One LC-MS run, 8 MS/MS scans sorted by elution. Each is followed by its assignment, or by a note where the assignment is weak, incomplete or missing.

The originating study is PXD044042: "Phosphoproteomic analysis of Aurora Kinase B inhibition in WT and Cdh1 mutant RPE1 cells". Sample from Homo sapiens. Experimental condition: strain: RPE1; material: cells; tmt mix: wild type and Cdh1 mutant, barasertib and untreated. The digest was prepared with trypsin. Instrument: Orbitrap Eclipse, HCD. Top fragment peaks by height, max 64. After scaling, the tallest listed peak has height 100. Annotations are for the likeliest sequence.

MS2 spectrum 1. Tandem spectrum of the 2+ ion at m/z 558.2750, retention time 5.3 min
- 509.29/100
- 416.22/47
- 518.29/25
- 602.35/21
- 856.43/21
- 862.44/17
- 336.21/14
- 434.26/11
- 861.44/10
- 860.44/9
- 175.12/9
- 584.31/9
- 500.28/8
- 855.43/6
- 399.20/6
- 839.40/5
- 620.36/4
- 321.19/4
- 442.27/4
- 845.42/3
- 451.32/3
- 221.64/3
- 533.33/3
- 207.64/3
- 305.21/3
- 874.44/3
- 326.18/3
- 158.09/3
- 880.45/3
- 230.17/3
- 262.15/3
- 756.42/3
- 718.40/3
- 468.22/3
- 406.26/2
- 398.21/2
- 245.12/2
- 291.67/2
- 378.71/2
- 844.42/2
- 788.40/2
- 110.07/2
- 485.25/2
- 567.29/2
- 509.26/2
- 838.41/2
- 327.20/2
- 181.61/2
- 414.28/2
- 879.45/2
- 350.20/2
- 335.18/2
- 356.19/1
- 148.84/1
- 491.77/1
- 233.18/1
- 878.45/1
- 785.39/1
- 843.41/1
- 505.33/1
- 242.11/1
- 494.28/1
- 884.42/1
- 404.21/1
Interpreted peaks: 509.29 (p-H3PO4++) | 416.22 (y4+) | 602.35 (b3-H3PO4+) | 434.26 (b1+) | 175.12 (y1+) | 584.31 (y6-H3PO4+) | 399.20 (y4-NH3+) | 533.33 (b2+) | 305.21 (tag ion) | 158.09 (y1-NH3+) | 262.15 (y2+) | 756.42 (b5-H3PO4+) | 406.26 (a1+) | 398.21 (y4-H2O+) | 245.12 (y2-NH3+) | 485.25 (y5-H3PO4+) | 505.33 (a2+) | 242.11 (int(PGS))
Interpretation: (tmtpro)-EVS(ph)PGSR
Posterior probability: 0.99
Cleavages seen: 5 of 6

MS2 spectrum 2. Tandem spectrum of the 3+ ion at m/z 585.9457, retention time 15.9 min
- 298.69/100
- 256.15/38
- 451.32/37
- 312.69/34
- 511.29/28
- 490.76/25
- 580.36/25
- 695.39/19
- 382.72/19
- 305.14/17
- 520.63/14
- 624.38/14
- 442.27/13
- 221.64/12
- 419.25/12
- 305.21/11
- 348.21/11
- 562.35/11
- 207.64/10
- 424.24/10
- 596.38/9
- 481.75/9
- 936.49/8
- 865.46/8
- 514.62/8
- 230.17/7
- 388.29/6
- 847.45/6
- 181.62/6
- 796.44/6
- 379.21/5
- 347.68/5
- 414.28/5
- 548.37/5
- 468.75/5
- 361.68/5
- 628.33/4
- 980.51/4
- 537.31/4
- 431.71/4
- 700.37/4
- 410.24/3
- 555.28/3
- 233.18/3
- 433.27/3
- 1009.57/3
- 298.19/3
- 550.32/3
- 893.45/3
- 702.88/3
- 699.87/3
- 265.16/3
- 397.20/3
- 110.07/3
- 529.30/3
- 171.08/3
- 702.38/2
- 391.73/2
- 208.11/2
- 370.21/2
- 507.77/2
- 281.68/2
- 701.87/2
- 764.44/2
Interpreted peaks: 256.15 (b2-H3PO4++) | 451.32 (y1+) | 312.69 (b3-H3PO4++) | 511.29 (b2-H3PO4+) | 580.36 (y2+) | 695.39 (y3+) | 305.14 (b2++) | 624.38 (b3-H3PO4+) | 442.27 (b1+) | 221.64 (b1++) | 305.21 (tag ion) | 348.21 (b4-H3PO4++) | 562.35 (y2-H2O+) | 936.49 (y6-H3PO4+) | 865.46 (y5-H3PO4+) | 796.44 (y4+) | 414.28 (a1+) | 468.75 (y6-H3PO4++) | 361.68 (b3++) | 431.71 (b5-H3PO4++) | 397.20 (b4++) | 110.07 (imm H) | 281.68 (y2-H2O++)
Interpretation: (tmtpro)-HS(ph)LAS(ph)TDEK(tmtpro)
Posterior probability: 0.98
Cleavages seen: 8 of 8

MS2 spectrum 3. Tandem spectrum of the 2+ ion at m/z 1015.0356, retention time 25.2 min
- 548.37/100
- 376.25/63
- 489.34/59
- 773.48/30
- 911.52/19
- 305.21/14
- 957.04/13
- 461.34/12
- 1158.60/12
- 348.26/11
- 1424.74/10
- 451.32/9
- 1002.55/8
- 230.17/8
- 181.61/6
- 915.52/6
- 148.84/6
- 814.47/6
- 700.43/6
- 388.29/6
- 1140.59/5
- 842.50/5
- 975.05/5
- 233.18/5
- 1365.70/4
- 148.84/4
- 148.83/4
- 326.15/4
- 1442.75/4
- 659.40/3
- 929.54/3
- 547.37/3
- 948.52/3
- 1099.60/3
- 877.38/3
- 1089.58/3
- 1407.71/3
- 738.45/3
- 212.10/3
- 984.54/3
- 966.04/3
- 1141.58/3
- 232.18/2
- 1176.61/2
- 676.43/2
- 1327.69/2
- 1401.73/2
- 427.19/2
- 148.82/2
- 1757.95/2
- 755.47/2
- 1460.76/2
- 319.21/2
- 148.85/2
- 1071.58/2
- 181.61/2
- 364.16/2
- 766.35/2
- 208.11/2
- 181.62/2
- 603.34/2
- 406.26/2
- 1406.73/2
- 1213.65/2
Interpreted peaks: 548.37 (y2+) | 376.25 (b1+) | 489.34 (b2+) | 773.48 (y4+) | 305.21 (tag ion) | 461.34 (a2+) | 1158.60 (b9-H3PO4+) | 348.26 (a1+) | 451.32 (y1+) | 1002.55 (b7+) | 915.52 (b6+) | 814.47 (b5+) | 700.43 (b4+) | 842.50 (y5-H3PO4+) | 326.15 (int(PNN)) | 1442.75 (y11-H3PO4+) | 659.40 (y3-NH3+) | 929.54 (y6-H3PO4+) | 1089.58 (b8+) | 212.10 (int(PN)) | 984.54 (b7-H2O+) | 966.04 (p-H3PO4++) | 676.43 (y3+) | 427.19 (int(PNNT)) | 755.47 (y4-H2O+) | 1071.58 (b8-H2O+)
Interpretation: (tmtpro)-ALPNNTSSS(ph)PQPK(tmtpro)
Posterior probability: 0.99
Cleavages seen: 11 of 12

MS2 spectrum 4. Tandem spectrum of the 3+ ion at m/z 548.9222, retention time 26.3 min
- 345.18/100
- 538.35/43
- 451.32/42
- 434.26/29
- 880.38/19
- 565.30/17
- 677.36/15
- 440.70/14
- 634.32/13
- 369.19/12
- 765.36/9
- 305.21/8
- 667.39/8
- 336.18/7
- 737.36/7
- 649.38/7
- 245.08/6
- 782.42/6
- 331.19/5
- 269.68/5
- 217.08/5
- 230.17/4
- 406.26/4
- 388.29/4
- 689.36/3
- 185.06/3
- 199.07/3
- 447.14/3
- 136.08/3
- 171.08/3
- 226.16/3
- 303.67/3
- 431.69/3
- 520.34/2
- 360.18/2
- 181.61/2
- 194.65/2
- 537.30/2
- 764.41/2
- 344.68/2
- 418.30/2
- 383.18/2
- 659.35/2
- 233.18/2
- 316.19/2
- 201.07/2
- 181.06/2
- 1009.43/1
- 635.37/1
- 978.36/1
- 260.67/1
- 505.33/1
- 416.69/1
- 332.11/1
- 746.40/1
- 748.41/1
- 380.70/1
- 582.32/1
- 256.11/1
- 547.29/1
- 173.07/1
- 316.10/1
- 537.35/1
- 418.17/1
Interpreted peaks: 538.35 (y2+) | 451.32 (y1+) | 434.26 (b1+) | 880.38 (b5-H3PO4+) | 565.30 (b2+) | 634.32 (b3-H3PO4+) | 765.36 (b4-H3PO4+) | 305.21 (tag ion) | 667.39 (y3+) | 649.38 (y3-H2O+) | 245.08 (int(DE)) | 782.42 (y4+) | 269.68 (y2++) | 217.08 (int(ES)) | 406.26 (a1+) | 199.07 (int(ES-H2O)) | 226.16 (y1++) | 520.34 (y2-H2O+) | 537.30 (a2+) | 764.41 (y4-H2O+) | 1009.43 (b6-H3PO4+) | 978.36 (b5+) | 260.67 (y2-H2O++) | 332.11 (int(DES)) | 547.29 (b2-H2O+)
Interpretation: (tmtpro)-EMS(ph)MDESK(tmtpro)
Posterior probability: 0.99
Cleavages seen: 6 of 7

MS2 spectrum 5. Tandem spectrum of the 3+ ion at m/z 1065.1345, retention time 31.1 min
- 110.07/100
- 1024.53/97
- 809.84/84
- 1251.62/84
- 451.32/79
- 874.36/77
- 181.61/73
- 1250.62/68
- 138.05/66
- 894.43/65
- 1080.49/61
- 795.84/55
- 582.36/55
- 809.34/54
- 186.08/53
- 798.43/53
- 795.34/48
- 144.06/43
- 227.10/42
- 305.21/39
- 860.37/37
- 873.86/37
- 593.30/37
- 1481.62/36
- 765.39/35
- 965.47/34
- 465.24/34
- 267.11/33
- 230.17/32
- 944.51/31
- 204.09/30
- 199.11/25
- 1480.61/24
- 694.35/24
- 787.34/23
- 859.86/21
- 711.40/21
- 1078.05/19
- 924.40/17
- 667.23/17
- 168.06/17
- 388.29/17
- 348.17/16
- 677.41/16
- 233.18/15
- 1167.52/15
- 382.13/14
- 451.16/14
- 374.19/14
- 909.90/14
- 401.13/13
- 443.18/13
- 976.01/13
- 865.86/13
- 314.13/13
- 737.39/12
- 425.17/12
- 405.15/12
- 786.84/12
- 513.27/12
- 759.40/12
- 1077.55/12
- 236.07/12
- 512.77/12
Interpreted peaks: 110.07 (imm H) | 1024.53 (y6+) | 809.84 (b12-H3PO4++ M+1) | 1251.62 (y8+ M+1) | 451.32 (y1+) | 874.36 (b13-H3PO4++ M+1) | 1250.62 (y8+) | 894.43 (b5+) | 1080.49 (b7+) | 582.36 (y2+) | 809.34 (b12-H3PO4++) | 798.43 (y4+) | 227.10 (int(PE)) | 305.21 (tag ion) | 873.86 (b13-H3PO4++) | 593.30 (b2+) | 1481.62 (b11-H3PO4+ M+1) | 765.39 (b4+) | 965.47 (b6+) | 465.24 (b1+) | 267.11 (int(HE)) | 199.11 (int(PE-CO)) | 1480.61 (b11-H3PO4+) | 694.35 (b3+) | 711.40 (y3+) | 1167.52 (b8+) | 382.13 (int(DHE)) | 443.18 (int(EPES)) | 314.13 (int(PES)) | 737.39 (a4+) | 513.27 (y6++ M+1) | 512.77 (y6++)
Interpretation: (tmtpro)-C(cam)QTAEADSES(ph)DHEVPEPESEMK(tmtpro)
Posterior probability: 0.95
Runners-up: (tmtpro)-C(cam)QTAEADS(ph)ESDHEVPEPESEMK(tmtpro) (0.05)
Same sequence; the site is what is uncertain.
Cleavages seen: 14 of 21

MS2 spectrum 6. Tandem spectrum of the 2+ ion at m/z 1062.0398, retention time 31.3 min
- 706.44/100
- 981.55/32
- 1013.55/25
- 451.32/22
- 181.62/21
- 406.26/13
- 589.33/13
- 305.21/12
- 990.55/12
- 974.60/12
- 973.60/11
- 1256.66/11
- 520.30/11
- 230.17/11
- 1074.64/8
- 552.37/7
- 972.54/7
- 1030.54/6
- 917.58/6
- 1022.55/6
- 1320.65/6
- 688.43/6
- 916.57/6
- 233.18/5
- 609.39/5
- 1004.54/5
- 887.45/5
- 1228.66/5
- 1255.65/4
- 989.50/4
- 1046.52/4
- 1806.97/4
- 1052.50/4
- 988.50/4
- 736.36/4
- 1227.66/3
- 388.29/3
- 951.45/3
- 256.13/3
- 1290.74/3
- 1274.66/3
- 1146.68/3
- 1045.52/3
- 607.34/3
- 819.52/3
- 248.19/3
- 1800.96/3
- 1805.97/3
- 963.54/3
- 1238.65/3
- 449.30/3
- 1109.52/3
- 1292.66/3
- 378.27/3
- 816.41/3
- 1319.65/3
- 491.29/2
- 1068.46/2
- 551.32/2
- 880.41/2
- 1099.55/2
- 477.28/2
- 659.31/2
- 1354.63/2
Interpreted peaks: 706.44 (y4+) | 451.32 (y1+) | 406.26 (b1+) | 589.33 (b3-H2O+) | 305.21 (tag ion) | 974.60 (y7+ M+1) | 973.60 (y7+) | 520.30 (b2+) | 1074.64 (y8+) | 552.37 (y2+) | 917.58 (y6+ M+1) | 688.43 (y4-H2O+) | 916.57 (y6+) | 609.39 (y3+) | 1052.50 (b8-H3PO4+) | 736.36 (b4-H2O+) | 951.45 (b7-H3PO4+) | 256.13 (int(TGP)) | 607.34 (b3+) | 819.52 (y5+) | 1109.52 (b9-H3PO4+) | 378.27 (a1+) | 1319.65 (b11-H3PO4+) | 880.41 (b6-H3PO4+)
Interpretation: (tmtpro)-TNSM(ox)GS(ph)ATGPLPGTK(tmtpro)
Posterior probability: 0.75
Runners-up: (tmtpro)-TNS(ph)M(ox)GSATGPLPGTK(tmtpro) (0.20)
Same sequence; the site is what is uncertain.

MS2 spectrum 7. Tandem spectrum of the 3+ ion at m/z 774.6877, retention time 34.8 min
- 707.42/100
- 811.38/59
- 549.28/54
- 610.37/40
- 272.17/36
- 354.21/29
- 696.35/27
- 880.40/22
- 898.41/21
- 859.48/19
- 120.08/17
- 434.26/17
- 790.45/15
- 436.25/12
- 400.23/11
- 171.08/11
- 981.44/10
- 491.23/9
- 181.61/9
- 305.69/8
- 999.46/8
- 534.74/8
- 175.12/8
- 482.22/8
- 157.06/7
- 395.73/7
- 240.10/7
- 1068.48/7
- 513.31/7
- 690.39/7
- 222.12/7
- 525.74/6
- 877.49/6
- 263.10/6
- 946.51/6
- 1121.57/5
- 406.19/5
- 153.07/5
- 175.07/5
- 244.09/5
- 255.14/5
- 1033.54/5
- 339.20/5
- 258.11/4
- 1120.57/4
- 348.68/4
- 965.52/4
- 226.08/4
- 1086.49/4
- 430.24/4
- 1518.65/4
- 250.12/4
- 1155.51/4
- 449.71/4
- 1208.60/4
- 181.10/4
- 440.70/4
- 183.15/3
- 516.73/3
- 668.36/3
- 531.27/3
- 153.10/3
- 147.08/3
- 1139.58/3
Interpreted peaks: 707.42 (y6+) | 811.38 (b4+) | 549.28 (b2+) | 610.37 (y5+) | 272.17 (y2+) | 354.21 (y6++) | 696.35 (b3+) | 880.40 (b5-H2O+) | 898.41 (b5+) | 120.08 (imm F) | 434.26 (b1+) | 790.45 (y7-H3PO4+) | 436.25 (int(PPLQ)) | 400.23 (y3+) | 981.44 (b6-H2O+) | 305.69 (y5++) | 999.46 (b6+) | 175.12 (y1+) | 157.06 (int(SS-H2O)) | 395.73 (y7-H3PO4++) | 1068.48 (b7-H2O+) | 513.31 (y4+) | 690.39 (y6-NH3+) | 877.49 (y8-H3PO4+) | 263.10 (int(DF)) | 175.07 (int(SS)) | 255.14 (y2-NH3+) | 339.20 (int(PLQ)) | 1086.49 (b7+) | 1155.51 (b8-H2O+) | 668.36 (a3+) | 531.27 (b2-H2O+) | 147.08 (int(SS-CO))
Interpretation: (tmtpro)-EDFDSTSSSSST(ph)PPLQPR
Posterior probability: 0.95
Cleavages seen: 13 of 17

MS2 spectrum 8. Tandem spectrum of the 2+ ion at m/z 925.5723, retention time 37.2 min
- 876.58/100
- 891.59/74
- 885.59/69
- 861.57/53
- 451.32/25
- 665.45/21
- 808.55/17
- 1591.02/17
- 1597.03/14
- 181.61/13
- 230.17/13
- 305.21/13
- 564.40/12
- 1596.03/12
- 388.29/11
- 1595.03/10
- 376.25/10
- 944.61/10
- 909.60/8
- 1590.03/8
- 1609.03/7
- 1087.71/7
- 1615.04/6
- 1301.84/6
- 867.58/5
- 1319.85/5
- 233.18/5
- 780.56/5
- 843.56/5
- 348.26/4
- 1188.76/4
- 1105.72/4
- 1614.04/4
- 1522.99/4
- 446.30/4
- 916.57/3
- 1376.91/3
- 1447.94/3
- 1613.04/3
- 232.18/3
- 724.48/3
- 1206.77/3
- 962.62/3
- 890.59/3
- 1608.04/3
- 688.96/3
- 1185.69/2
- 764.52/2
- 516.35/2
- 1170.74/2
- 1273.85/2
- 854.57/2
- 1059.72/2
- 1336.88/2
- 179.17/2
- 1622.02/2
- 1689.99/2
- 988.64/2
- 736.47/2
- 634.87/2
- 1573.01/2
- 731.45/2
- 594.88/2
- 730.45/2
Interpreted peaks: 876.58 (p-H3PO4++) | 891.59 (b3-H3PO4+) | 861.57 (y5+) | 451.32 (y1+) | 665.45 (y3+) | 808.55 (b2+) | 305.21 (tag ion) | 564.40 (y2+) | 376.25 (b1+) | 944.61 (y6-H3PO4+) | 1087.71 (b5-H3PO4+) | 1301.84 (b7-H3PO4+) | 780.56 (a2+) | 843.56 (y5-H2O+) | 348.26 (a1+) | 1188.76 (b6-H3PO4+) | 916.57 (p-H2O++) | 1376.91 (y7-H3PO4+) | 688.96 (y7-H3PO4++) | 1185.69 (b5+) | 764.52 (y4+) | 988.64 (b4-H3PO4+) | 634.87 (b6-H2O++) | 594.88 (b6-H3PO4++)
Interpretation: (tmtpro)-AK(tmtpro)T(ph)PVTLK(tmtpro)
Posterior probability: 0.99
Cleavages seen: 7 of 7